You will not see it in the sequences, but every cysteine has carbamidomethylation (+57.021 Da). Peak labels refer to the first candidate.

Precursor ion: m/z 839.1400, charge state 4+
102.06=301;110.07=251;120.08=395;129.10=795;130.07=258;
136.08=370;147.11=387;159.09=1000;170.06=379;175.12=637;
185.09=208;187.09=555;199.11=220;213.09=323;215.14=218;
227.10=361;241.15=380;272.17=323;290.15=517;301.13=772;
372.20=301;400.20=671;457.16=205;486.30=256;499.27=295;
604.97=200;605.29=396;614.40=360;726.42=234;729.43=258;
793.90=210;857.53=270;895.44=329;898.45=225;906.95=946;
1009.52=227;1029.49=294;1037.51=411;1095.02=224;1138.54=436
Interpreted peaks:
175.12	y1
272.17	y2
486.30	y4
614.40	y5
729.43	y6
857.53	y7
793.90	y13^2
906.95	y15^2
604.97	y15^3
301.13	b3
400.20	b4
499.27	b5
898.45	y15-NH3^2
372.20	a4
185.09	int(PD-CO)
199.11	int(EP-CO)
213.09	int(PD)
215.14	int(TL)
227.10	int(EP)
457.16	int(PDED)
102.06	immonium E
159.09	immonium W
Best hit: GGWVVINPDEDDDEPEEDDQEIKDKTLPR - fairly confident
Molecular formula: C142H217N37O57
Neutral mass: 3352.531 Da
Residues whose order the peaks leave open: G1-W3, I6-E14, P15-E16, E17-I22, T26-L27

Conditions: The sample was obtained from Homo sapiens. Recorded for this sample: material: peripheral blood mononuclear cells; treatment: inflammatory stimulation; extract: nuclear proteins; method: Q Exactive LC-MS/MS. Enzyme: trypsin. Fragmentation | HCD.